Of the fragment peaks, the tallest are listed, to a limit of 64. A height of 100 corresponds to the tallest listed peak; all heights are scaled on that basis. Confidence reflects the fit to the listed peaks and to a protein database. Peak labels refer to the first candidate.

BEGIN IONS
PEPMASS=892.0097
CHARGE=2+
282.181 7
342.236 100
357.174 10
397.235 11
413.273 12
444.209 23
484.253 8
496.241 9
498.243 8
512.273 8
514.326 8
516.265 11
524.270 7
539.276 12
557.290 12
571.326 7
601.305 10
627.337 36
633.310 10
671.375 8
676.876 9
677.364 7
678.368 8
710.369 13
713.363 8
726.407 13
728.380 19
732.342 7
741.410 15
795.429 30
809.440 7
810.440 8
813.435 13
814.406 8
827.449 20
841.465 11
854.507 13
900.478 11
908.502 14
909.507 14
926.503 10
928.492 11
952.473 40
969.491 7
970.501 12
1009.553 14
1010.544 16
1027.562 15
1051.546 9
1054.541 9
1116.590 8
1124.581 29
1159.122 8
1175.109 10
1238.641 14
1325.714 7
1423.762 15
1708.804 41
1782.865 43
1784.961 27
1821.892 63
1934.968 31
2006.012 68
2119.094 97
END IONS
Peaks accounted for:
y3 342.236
y4 413.273
y5 514.326
b4 397.235
b8 813.435
b9 926.503
b10 1027.562
b3-H2O 282.181
b8-H2O 795.429
b9-H2O 908.502
b10-H2O 1009.553
b14-H2O 1423.762
b9-H2O 13C 909.507
Top hit: VTVPESSLITLETAPLL (0.90)
Elemental formula: C81H139N17O27
Calculated monoisotopic mass: 1782.0026 Da
Precursor error: +1.2 ppm
Matched intensity: 22%
Backbone bonds with an ion: 7 of 16
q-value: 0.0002
Protein: Transmembrane protein 115 (Tmem115, Q9WUH1)
Precursor neutral mass: 1782.005 Da

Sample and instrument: Sample: Mus musculus. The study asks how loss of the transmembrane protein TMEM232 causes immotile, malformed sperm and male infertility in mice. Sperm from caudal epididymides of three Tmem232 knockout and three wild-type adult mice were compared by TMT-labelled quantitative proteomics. Sample details: material: sperm from caudal epididymis; time: 8 weeks old; multiplexed genotypes: Tmem232 knockout and wild type. Enzyme: trypsin. Spectrometer: timsTOF Pro. Peaks come from MaxQuant's processed lists, in which most multiply charged fragments are given as 1+.